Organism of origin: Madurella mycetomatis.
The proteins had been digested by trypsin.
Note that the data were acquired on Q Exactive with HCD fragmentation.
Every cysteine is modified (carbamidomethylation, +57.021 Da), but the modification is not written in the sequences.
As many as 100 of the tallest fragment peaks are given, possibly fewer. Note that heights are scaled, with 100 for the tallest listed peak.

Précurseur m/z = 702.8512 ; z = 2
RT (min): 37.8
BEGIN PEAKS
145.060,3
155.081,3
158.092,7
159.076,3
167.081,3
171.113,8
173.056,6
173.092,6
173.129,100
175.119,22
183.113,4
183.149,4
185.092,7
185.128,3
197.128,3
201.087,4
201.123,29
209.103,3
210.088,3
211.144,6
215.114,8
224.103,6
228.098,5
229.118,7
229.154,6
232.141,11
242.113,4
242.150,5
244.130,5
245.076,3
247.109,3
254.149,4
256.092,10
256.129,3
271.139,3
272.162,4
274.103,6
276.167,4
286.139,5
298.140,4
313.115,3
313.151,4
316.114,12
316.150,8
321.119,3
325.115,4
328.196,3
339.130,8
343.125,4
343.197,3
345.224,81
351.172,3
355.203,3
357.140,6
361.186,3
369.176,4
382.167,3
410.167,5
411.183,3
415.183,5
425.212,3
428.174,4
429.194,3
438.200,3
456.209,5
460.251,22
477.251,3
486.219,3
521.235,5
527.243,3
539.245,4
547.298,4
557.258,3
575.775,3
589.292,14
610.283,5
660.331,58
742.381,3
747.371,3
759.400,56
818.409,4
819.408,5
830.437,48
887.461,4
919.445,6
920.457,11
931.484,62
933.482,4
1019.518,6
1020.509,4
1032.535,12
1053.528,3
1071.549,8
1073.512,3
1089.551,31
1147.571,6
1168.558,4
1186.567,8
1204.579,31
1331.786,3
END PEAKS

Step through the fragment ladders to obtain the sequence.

The neutral mass is 1403.688 Da for the 2+ precursor at m/z 702.8512.

y series, read from the C-terminus, starting from water plus a proton (19.018):
y1 175.119: +156.101 = R
y2 232.141: +57.022 = G
y3 345.224: +113.083 = L/I
y4 460.251: +115.027 = D
y5 589.292: +129.041 = E
y6 660.331: +71.039 = A
y7 759.400: +99.069 = V
y8 830.437: +71.037 = A
y9 931.484: +101.047 = T
y10 1032.535: +101.051 = T
y11 1089.551: +57.016 = G
y12 1204.579: +115.028 = D
Intact peptide (MH+) less the final y ion: 200.12 = a gap, perhaps L/I + S, or T + V

b ladder, starting at 1.007 for a proton, read from the N-terminus:
b2 201.123: +200.116 = a gap, perhaps L/I + S, or T + V
b3 316.150: +115.027 = D

Together the steps give <200.116>DGTTAVAEDLGR, with each open stretch written as its mass. L stands for leucine or isoleucine, which have the same mass.

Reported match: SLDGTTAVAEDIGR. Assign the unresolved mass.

The gap of 200.116 is SL, calculated 200.116.
Total: 1403.689 Da calculated, 1403.688 Da from the precursor.

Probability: 99%
Fragment ions: [(173.129, "a2"), (345.224, "y3"), (931.484, "y9"), (660.331, "y6"), (759.400, "y7"), (830.437, "y8"), (1204.579, "y12"), (1089.551, "y11"), (201.123, "b2"), (460.251, "y4"), (175.119, "y1"), (589.292, "y5"), (316.114, "int AED"), (1032.535, "y10"), (232.141, "y2"), (256.092, "int DGT-H2O"), (316.150, "b3"), (215.114, "y2-NH3"), (1071.549, "y11-H2O"), (171.113, "int AV"), (1186.567, "y12-H2O"), (158.092, "y1-NH3"), (229.118, "int LD"), (274.103, "int DGT"), (173.092, "int TA"), (173.056, "int DG"), (415.183, "int VAED"), (456.209, "b5-H2O"), (286.139, "int LDG"), (242.150, "int AVA"), (183.113, "b2-H2O"), (254.149, "int TAV-H2O"), (201.087, "int AE"), (272.162, "int TAV"), (298.140, "b3-H2O"), (343.197, "int TAVA"), (155.081, "int TA-H2O"), (328.196, "y3-NH3"), (145.060, "int DG-CO"), (159.076, "int GT"), (557.258, "b6-H2O"), (245.076, "int ED")]